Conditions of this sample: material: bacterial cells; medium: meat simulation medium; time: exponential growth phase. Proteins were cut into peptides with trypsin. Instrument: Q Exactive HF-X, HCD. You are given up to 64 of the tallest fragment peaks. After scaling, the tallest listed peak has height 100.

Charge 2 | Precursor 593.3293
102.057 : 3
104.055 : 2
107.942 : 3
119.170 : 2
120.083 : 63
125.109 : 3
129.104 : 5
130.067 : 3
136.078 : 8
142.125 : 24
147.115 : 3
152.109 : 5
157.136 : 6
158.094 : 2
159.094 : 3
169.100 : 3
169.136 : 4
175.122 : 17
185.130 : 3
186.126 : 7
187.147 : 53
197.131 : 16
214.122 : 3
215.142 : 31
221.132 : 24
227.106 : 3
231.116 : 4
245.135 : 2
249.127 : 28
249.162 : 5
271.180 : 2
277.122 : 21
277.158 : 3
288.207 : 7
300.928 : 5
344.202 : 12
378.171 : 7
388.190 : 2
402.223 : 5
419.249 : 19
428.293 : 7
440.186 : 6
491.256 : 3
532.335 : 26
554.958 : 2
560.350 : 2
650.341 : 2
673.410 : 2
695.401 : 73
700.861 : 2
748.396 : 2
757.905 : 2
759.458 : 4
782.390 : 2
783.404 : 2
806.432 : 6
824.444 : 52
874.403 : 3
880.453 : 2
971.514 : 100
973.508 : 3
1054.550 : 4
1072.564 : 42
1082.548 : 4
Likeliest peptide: ITFEYIMLR
Confidence: almost certain, 99%
PTMs: none; Calculated mass: 1184.6264 Da; Matched intensity: 83%; Bond coverage: 8 of 8; Observed mass: 1184.644 Da; Order not fixed by the main ion series: none
Peak identities:
102.057 : 3 <E immonium>
104.055 : 2 <M immonium>
107.942 : 3 <unknown>
119.170 : 2 <unknown>
120.083 : 63 <F immonium>
125.109 : 3 <unknown>
129.104 : 5 <unknown>
130.067 : 3 <unknown>
136.078 : 8 <Y immonium>
142.125 : 24 <unknown>
147.115 : 3 <unknown>
152.109 : 5 <unknown>
157.136 : 6 <unknown>
158.094 : 2 <y1-17>
159.094 : 3 <unknown>
169.100 : 3 <unknown>
169.136 : 4 <unknown>
175.122 : 17 <y1>
185.130 : 3 <unknown>
186.126 : 7 <unknown>
187.147 : 53 <a2>
197.131 : 16 <b2-18>
214.122 : 3 <unknown>
215.142 : 31 <b2>
221.132 : 24 <internal-TF-28>
227.106 : 3 <unknown>
231.116 : 4 <internal-TF-18>
245.135 : 2 <internal-IM>
249.127 : 28 <internal-TF>
249.162 : 5 <internal-YI-28>
271.180 : 2 <y2-17>
277.122 : 21 <internal-FE>
277.158 : 3 <internal-YI>
288.207 : 7 <y2>
300.928 : 5 <unknown>
344.202 : 12 <b3-18>
378.171 : 7 <internal-TFE>
388.190 : 2 <unknown>
402.223 : 5 <y3-17>
419.249 : 19 <y3>
428.293 : 7 <unknown>
440.186 : 6 <internal-FEY>
491.256 : 3 <b4>
532.335 : 26 <y4>
554.958 : 2 <unknown>
560.350 : 2 <unknown>
650.341 : 2 <unknown>
673.410 : 2 <unknown>
695.401 : 73 <y5>
700.861 : 2 <unknown>
748.396 : 2 <unknown>
757.905 : 2 <unknown>
759.458 : 4 <unknown>
782.390 : 2 <unknown>
783.404 : 2 <unknown>
806.432 : 6 <y6-18>
824.444 : 52 <y6>
874.403 : 3 <unknown>
880.453 : 2 <unknown>
971.514 : 100 <y7>
973.508 : 3 <unknown>
1054.550 : 4 <y8-18>
1072.564 : 42 <y8>
1082.548 : 4 <unknown>